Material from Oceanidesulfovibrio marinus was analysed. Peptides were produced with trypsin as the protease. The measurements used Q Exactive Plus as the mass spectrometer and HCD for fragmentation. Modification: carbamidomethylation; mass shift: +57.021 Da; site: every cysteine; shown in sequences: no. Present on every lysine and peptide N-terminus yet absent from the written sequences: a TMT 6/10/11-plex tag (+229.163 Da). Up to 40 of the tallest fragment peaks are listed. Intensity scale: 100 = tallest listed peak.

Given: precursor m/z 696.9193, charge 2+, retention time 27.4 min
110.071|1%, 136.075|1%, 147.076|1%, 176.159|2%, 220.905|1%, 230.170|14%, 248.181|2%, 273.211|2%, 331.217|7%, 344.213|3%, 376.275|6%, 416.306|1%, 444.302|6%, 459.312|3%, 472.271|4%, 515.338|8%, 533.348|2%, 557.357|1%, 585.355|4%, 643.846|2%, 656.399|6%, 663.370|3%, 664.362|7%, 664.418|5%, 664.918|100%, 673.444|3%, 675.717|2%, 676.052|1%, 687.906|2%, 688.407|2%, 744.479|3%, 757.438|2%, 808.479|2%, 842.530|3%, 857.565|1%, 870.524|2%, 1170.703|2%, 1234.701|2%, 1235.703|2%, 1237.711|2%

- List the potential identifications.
  NQLATIM[+15.9949]K (prob. 0.99)

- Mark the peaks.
  230.170  tag ion
344.213  b1
376.275  y1
459.312  y2-CH4SO
472.271  b2
557.357  a3
585.355  b3
664.918  parent-CH4SO++
673.444  y4-CH4SO
687.906  parent-H2O++
688.407  parent-NH3++
744.479  y5-CH4SO
757.438  b5
808.479  y5
842.530  a6
857.565  y6-CH4SO
870.524  b6

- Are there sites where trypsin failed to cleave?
  The peptide contains none.

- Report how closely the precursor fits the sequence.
  Error in ppm: +2.0 (calculated m/z 696.9179).

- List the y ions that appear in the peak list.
  y1 and y5.

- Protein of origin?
  Insulinase family protein (E8L03_07705, A0ABX6NDZ7), residues 618 to 625; number of other genes with the same peptide: 1.